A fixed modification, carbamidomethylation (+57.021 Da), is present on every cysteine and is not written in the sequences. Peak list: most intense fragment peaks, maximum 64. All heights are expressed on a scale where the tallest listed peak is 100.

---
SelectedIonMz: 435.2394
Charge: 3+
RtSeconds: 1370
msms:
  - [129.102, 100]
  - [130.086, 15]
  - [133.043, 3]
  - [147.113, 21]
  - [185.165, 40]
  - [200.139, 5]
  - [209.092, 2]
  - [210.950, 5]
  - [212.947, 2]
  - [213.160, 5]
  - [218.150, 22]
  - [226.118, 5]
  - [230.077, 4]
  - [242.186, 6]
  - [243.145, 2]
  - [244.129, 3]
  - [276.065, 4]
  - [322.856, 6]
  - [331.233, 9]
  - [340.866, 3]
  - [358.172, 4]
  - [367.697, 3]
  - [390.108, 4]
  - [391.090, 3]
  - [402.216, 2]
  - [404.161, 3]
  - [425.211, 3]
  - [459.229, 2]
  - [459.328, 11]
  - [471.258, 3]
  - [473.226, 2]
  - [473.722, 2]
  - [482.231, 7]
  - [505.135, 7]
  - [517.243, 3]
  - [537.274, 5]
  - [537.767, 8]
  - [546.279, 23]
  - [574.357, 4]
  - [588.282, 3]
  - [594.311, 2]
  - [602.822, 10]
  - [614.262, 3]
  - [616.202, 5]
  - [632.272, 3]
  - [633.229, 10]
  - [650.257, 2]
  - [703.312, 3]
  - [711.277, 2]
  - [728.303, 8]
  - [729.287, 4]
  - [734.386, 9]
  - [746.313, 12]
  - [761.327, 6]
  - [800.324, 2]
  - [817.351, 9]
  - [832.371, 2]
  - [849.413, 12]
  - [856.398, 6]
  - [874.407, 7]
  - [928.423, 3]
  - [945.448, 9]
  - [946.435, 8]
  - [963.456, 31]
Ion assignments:
- y1-H2O+, 129.102
- y1-NH3+, 130.086
- Imm-C(cam), 133.043
- y1+, 147.113
- a2+, 185.165
- y2-H2O+, 200.139
- b2+, 213.160
- y2+, 218.150
- internal ND, 230.077
- internal LK, 242.186
- internal KN, 243.145
- internal DK, 244.129
- internal DC, 276.065
- y3+, 331.233
- internal KND, 358.172
- y6++, 367.697
- internal NDC, 390.108
- internal DCD, 391.090
- y10+++, 402.216
- internal CDK, 404.161
- y7++, 425.211
- y4+, 459.328
- internal LKND, 471.258
- y8-H2O++, 473.226
- y8-NH3++, 473.722
- y8++, 482.231
- internal NDCD, 505.135
- internal CDKL, 517.243
- y9-H2O++, 537.274
- y9-NH3++, 537.767
- y9++, 546.279
- y5+, 574.357
- y10-NH3++, 594.311
- y10++, 602.822
- y6+, 734.386
- y7+, 849.413
- y8-H2O+, 945.448
- y8-NH3+, 946.435
- y8+, 963.456
Rank 1: VLKNDCDKLAK, 99%
PTMs: only the fixed ones; Formula: C55H98N16O18S; Intensity explained: 78%; Backbone bonds with an ion: 10 of 10; Order not fixed by the main ion series: none

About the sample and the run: For digestion, trypsin was used. What were the spectra measured on? Orbitrap Fusion.